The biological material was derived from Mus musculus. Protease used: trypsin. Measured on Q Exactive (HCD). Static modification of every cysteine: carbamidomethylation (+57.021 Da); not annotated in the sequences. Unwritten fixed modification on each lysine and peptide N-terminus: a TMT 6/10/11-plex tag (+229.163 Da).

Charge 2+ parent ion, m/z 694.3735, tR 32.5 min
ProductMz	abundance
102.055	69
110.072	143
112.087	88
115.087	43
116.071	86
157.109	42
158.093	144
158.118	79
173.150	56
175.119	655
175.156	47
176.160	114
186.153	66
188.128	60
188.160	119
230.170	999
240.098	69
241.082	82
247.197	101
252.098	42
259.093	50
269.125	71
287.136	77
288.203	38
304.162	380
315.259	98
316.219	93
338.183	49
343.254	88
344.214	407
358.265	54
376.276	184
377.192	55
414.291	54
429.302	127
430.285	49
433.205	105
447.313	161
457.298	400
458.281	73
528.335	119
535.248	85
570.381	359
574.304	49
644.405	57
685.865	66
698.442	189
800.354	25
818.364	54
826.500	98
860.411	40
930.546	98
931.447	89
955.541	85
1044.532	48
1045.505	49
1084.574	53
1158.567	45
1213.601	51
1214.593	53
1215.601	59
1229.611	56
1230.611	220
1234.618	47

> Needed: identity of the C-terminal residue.
R (arginine).

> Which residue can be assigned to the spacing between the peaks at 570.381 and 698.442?
The residue matching the gap of 128.061 is glutamine (Q), residue mass 128.059.

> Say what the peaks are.
175.12 y1 +R, 304.16 y2 +E, 433.21 y3 +E, 818.36 y6 +QQE, 931.45 y7 +L, 1044.53 y8 +L, 344.21 b1 +N, 457.30 b2 +L, 570.38 b3 +L, 698.44 b4 +Q, 826.50 b5 +Q, 955.54 b6 +E, 1084.57 b7 +E, 157.11 y1-H2O, 158.09 y1-NH3, 287.14 y2-NH3, 800.35 y6-H2O, 316.22 a1, 429.30 a2, 685.87 precursor-NH3²⁺, 241.08 int. EE-H2O, 259.09 int. EE, 102.06 immonium E, 112.09 immonium R-NH3, 230.17 intact tag

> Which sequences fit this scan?
NLLQQEEER (confident)